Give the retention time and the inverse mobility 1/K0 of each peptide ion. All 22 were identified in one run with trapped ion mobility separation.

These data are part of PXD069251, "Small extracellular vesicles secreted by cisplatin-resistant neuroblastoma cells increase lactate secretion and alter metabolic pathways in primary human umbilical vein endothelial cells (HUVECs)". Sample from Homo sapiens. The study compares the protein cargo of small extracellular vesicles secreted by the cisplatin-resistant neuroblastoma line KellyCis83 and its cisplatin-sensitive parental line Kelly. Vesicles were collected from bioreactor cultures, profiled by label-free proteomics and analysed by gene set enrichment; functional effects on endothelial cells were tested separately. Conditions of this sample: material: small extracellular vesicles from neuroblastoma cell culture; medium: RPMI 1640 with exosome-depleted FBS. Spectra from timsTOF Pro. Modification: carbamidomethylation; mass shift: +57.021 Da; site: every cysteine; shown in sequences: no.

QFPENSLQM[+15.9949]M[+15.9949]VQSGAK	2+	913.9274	25.7	1.073
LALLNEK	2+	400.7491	22.5	0.761
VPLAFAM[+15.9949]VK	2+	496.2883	29.8	0.832
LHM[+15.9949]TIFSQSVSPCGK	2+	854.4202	21.9	1.074
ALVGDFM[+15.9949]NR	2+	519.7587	21.8	0.859
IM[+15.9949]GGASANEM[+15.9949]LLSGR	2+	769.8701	21.2	1.007
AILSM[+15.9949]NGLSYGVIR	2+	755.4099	36.1	1.005
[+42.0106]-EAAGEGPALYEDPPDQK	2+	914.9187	26.4	1.078
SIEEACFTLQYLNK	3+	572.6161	40.2	0.843
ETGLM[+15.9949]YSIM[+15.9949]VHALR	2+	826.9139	30.1	1.077
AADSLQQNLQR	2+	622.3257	16.3	0.915
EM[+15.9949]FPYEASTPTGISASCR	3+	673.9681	30.5	0.973
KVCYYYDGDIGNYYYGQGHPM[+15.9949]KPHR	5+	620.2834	22.6	0.880
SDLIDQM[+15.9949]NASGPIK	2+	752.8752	23.7	0.986
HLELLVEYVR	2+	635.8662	35.5	0.963
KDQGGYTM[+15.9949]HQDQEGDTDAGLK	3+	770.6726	10.6	0.896
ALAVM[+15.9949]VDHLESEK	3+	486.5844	22.0	0.802
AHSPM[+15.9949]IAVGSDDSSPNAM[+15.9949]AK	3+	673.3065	14.4	0.837
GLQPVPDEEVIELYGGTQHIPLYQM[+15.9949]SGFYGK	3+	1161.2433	48.7	1.144
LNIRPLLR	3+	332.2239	25.9	0.717
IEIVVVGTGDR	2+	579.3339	30.2	0.878
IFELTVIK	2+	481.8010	38.7	0.823